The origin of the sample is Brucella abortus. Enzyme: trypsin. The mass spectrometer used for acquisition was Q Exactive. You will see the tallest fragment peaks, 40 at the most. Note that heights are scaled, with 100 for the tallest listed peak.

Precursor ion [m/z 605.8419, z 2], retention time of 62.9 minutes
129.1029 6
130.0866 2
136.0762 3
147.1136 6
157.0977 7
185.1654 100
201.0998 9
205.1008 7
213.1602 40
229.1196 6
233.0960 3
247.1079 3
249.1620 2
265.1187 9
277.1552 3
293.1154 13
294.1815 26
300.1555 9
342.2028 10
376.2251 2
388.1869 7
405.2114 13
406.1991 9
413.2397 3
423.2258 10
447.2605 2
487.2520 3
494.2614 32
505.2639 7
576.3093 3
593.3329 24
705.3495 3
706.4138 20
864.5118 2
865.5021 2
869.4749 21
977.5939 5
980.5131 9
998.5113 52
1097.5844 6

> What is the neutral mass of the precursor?
Neutral mass = 2 × (m/z − 1.00728) = 1209.669 Da.

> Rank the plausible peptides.
LVEYLVAEFK (0.99)

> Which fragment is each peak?
129.1029 y1-18; 130.0866 y1-17; 136.0762 Y immonium; 147.1136 y1; 185.1654 a2; 213.1602 b2; 229.1196 int. VE; 265.1187 int. EY-28; 277.1552 y2-17; 293.1154 int. EY; 294.1815 y2; 300.1555 int. VAE; 342.2028 b3; 376.2251 int. YLV; 405.2114 y3-18; 406.1991 y3-17; 413.2397 int. LVAE; 423.2258 y3; 447.2605 int. YLVA; 487.2520 b4-18; 494.2614 y4; 505.2639 b4; 576.3093 y5-17; 593.3329 y5; 706.4138 y6; 869.4749 y7; 980.5131 y8-18; 998.5113 y8; 1097.5844 y9

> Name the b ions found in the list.
b2, b3 and b4.